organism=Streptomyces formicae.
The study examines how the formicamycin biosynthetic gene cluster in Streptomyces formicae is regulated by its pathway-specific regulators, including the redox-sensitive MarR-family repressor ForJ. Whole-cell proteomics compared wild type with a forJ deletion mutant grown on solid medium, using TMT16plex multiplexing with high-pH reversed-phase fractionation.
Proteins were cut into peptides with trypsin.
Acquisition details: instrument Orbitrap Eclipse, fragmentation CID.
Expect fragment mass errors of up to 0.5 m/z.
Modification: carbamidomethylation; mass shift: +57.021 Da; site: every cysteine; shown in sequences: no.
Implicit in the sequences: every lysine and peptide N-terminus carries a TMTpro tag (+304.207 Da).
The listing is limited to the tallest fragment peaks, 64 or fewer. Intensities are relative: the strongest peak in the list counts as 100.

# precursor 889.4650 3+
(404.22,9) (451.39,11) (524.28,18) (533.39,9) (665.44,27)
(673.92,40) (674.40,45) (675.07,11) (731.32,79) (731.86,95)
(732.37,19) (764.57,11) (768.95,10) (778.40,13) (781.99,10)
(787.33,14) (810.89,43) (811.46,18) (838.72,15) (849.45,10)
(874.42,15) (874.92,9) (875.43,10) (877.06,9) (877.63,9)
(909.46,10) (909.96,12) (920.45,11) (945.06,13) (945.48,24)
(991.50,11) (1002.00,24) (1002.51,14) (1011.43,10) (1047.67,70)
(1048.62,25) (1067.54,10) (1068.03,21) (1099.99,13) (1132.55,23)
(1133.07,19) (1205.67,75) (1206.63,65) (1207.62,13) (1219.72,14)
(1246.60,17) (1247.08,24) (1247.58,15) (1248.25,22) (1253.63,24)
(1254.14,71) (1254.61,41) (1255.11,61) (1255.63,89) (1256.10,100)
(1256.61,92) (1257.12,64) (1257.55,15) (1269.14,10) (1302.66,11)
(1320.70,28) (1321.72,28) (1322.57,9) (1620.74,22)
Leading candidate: VELSGGIRDDDTLAAALATGCTR
Est. probability: 99%
Modifications: only the fixed ones | Formula: C104[13C]7H189N31[15N]2O40S | Bonds covered: 12 of 22 | Organism: Streptomyces formicae
Peak annotations: 404.22 (b1) | 533.39 (b2) | 665.44 (y6) | 673.92 (b10^2+) | 731.86 (b11^2+) | 778.40 (y7) | 781.99 (b12^2+) | 838.72 (b13^2+) | 849.45 (y8) | 874.42 (b14^2+) | 909.46 (b15^2+) | 920.45 (y9) | 945.48 (b16^2+) | 991.50 (y10) | 1002.00 (b17^2+ or y20-H2O^2+) | 1011.43 (y20^2+) | 1068.03 (y21^2+) | 1132.55 (y22^2+) | 1205.67 (y12) | 1206.63 (y12 M+1) | 1247.08 (b22^2+) | 1320.70 (y13) | 1321.72 (y13 M+1)